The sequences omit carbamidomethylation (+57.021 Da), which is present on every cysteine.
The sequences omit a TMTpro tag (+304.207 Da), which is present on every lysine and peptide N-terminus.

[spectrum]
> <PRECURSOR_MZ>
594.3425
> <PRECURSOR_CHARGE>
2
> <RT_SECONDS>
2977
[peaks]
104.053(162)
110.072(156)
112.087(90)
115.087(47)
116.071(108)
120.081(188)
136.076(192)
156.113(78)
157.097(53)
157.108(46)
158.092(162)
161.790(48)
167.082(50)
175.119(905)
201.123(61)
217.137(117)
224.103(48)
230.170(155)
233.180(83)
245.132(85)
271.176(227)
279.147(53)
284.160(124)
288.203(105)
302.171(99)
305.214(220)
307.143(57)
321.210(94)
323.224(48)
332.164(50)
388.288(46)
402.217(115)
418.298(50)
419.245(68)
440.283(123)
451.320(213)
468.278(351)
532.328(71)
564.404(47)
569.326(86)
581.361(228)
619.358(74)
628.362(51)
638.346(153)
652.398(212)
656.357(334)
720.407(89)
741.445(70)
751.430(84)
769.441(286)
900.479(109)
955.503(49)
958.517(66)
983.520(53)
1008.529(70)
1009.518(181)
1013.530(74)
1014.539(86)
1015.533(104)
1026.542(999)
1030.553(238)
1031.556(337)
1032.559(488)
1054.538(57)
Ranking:
1. YTSLMLR [99%]
PTMs: only the fixed ones
Molecular formula: C47[13C]7H91N11[15N]2O14S
Calculated mass: 1186.6705 Da
Precursor error: -0.0 ppm
Explained intensity: 46%
Cleavages seen: 6 of 6
Residues whose order the peaks leave open: none
Peak assignments: 104.053 (immonium M) | 112.087 (immonium R-NH3) | 136.076 (immonium Y) | 157.108 (y1-H2O) | 158.092 (y1-NH3) | 175.119 (y1) | 271.176 (y2-NH3) | 284.160 (int. TSL-H2O) | 288.203 (y2) | 302.171 (int. TSL) | 305.214 (cleaved tag) | 332.164 (int. SLM) | 402.217 (y3-NH3) | 419.245 (y3) | 440.283 (a1) | 468.278 (b1) | 532.328 (y4) | 569.326 (b2) | 619.358 (y5) | 628.362 (a3) | 638.346 (b3-H2O) | 656.357 (b3) | 720.407 (y6) | 741.445 (a4) | 751.430 (b4-H2O) | 769.441 (b4) | 900.479 (b5)

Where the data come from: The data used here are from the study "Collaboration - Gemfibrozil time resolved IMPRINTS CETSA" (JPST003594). The sample under study is from Homo sapiens. Recorded for this sample: strain: PC3; fraction: 17. The peptides result from digestion with trypsin. The instrument was Q Exactive, and the fragmentation method was HCD.